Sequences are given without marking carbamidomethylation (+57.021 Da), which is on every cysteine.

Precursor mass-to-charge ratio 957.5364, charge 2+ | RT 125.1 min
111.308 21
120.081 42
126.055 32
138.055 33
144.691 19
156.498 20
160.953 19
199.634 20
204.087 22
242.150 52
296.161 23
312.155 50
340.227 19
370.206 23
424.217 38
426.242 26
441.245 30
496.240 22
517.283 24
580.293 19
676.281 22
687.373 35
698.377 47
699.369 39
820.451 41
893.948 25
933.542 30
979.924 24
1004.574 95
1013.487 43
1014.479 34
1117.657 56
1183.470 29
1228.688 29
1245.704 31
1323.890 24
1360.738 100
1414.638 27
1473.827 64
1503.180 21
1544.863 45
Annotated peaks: 517.283 = y(4); 820.451 = y(6); 933.542 = y(7); 1004.574 = y(8); 1117.657 = y(9); 1245.704 = y(10); 1360.738 = y(11); 1473.827 = y(12); 1544.863 = y(13); 242.150 = b(3); 370.206 = b(4); 441.245 = b(5); 1228.688 = y(10)-17; 424.217 = b(5)-17; 120.081 = imm F
Rank 1: GALQAIDQIALFRPLCK
How sure: 99%
Modifications: only the fixed ones; Calculated mass: 1913.0557 Da; Precursor mass error: +1.3 ppm; Share of listed intensity explained: 49%; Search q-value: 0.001; Neutral mass: 1913.058 Da

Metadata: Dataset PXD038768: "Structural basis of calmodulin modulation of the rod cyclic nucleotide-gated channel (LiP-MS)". The sample was sourced from Bos taurus. Recorded for this sample: material: rod outer segment membranes. Digestion enzyme: trypsin. Instrument: Orbitrap Exploris 480 (fragmentation by HCD).